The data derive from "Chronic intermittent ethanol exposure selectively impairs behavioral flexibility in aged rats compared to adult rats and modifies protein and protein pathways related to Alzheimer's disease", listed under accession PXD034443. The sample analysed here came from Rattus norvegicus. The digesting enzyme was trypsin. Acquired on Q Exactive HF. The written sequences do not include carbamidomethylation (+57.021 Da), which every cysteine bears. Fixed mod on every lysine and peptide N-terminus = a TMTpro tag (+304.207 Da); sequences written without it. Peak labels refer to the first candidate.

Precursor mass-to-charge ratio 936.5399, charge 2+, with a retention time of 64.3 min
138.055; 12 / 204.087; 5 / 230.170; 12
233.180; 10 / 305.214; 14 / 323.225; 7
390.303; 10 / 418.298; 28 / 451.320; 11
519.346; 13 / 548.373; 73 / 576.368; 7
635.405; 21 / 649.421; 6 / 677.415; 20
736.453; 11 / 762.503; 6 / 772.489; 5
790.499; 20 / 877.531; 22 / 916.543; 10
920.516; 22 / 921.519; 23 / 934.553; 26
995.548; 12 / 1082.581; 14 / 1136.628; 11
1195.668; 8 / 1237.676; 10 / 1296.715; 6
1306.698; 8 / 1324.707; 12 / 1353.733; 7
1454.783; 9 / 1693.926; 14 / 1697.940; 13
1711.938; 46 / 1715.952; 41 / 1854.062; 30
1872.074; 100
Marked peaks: 451.320 (y1), 548.373 (y2), 635.405 (y3), 736.453 (y4), 995.548 (y6), 1082.581 (y7), 1195.668 (y8), 1296.715 (y9), 1353.733 (y10), 1454.783 (y11), 418.298 (b1), 519.346 (b2), 576.368 (b3), 677.415 (b4), 790.499 (b5), 877.531 (b6), 934.553 (b7), 1136.628 (b8), 1237.676 (b9), 1324.707 (b10), 920.516 (y5-H2O), 772.489 (b5-H2O), 916.543 (b7-H2O), 1306.698 (b10-H2O), 390.303 (a1), 649.421 (a4), 762.503 (a5), 1872.074 (precursor), 305.214 (intact tag), 921.519 (y5-H2O+i)
Ranked matches: {"LTGTLSGW(+15.99)TSPK": "good"}
Modified residues: oxidation on W8
Molecular formula: C72[13C]14H140N16[15N]4O25
Precursor error: +0.2 ppm
Bond coverage: 11 of 11
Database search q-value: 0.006
Protein: Aconitate hydratase, mitochondrial (Aco2, Q9ER34)
Taxon: Rattus norvegicus
Precursor neutral mass: 1871.065 Da